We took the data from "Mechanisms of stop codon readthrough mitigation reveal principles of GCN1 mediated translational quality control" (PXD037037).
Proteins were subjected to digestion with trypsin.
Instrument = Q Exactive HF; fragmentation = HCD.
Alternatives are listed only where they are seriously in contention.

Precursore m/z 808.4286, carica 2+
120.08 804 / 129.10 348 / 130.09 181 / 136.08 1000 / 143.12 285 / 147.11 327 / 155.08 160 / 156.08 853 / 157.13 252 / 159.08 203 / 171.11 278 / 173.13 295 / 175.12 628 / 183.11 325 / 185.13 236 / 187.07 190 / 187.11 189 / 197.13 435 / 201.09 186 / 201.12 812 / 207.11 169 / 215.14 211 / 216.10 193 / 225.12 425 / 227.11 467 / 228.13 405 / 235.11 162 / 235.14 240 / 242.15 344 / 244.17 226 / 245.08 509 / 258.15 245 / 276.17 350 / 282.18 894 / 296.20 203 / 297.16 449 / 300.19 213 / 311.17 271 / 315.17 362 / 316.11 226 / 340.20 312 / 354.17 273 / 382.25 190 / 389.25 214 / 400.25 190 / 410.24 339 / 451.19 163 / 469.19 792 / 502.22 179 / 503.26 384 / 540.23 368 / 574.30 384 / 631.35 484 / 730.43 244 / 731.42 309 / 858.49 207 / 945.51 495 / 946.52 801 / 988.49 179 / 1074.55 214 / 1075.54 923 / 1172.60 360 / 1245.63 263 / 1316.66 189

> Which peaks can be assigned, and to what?
immonium Y	136.08
y1	156.08
a2	173.13
b2-H2O	183.11
b2	201.12
y2	227.11
internal-VAG	228.13
internal-AGI	242.15
internal-SVA	258.15
b3-H2O	282.18
b3	300.19
internal-SVAG	315.17
y3	340.20
b5-H2O	410.24
y4	503.26
y5	574.30
y9	988.49
y12	1245.63
y13	1316.66

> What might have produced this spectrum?
1. ISVAGISSNNVAYLAH - secure

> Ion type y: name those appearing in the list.
y1, y2, y3, y4, y5, y9, y12 and y13.